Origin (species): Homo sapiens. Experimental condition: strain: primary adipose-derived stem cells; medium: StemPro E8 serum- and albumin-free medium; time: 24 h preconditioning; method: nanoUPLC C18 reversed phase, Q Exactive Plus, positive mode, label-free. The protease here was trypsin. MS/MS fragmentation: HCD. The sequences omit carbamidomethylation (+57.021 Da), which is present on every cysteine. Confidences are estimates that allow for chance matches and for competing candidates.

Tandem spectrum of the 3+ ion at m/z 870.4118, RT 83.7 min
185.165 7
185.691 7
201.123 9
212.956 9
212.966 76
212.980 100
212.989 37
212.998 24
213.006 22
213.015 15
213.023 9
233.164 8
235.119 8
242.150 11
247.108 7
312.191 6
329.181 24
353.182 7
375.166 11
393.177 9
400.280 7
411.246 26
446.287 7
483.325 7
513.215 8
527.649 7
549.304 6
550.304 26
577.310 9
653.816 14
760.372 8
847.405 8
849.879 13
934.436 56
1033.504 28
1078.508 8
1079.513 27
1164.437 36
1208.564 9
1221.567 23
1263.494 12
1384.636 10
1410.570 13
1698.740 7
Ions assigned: 411.246 [y3] | 760.372 [y6] | 847.405 [y7] | 934.436 [y8] | 1033.504 [y9] | 1221.567 [y11] | 1384.636 [y12] | 1698.740 [y16] | 849.879 [y16^2] | 393.177 [b3] | 247.108 [b2-18] | 375.166 [b3-18] | 1079.513 [b9-17]
Best candidate: YTQLQYIGEGAYGMVSSAYDHVR as its M+1 isotope
Est. probability: 0.90
Share of listed intensity explained: 30%
Source protein: Mitogen-activated protein kinase 3 (MAPK3, P27361)
Order not shown by the fragments: Y1-Q3, L4-I7, G8-A11, G13-M14, A18-D20, H21-R23